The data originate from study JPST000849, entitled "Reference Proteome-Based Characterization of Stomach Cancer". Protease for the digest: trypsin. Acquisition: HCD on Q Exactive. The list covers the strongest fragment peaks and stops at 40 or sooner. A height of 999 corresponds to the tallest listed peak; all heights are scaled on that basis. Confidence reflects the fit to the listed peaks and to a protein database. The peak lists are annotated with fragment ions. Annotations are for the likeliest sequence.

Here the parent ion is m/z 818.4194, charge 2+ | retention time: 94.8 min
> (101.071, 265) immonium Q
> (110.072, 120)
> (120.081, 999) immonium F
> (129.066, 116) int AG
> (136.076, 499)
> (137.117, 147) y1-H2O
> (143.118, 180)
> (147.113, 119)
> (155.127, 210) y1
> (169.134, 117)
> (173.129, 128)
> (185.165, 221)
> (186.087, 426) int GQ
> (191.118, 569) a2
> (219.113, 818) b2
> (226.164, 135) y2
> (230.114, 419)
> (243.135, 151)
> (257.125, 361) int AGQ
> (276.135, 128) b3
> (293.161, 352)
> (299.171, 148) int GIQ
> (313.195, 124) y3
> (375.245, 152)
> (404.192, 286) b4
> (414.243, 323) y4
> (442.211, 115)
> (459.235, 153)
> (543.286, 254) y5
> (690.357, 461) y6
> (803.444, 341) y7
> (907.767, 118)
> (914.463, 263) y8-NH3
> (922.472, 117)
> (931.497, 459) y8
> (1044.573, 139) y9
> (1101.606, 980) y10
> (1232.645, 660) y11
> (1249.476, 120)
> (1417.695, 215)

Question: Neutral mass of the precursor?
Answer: Taking the proton mass 1.00728 off the m/z and then multiplying by 2 gives 1634.824 Da.

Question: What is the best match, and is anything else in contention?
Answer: FAGQMGIQLFETSAK[Label:13C(6)15N(2)], almost certain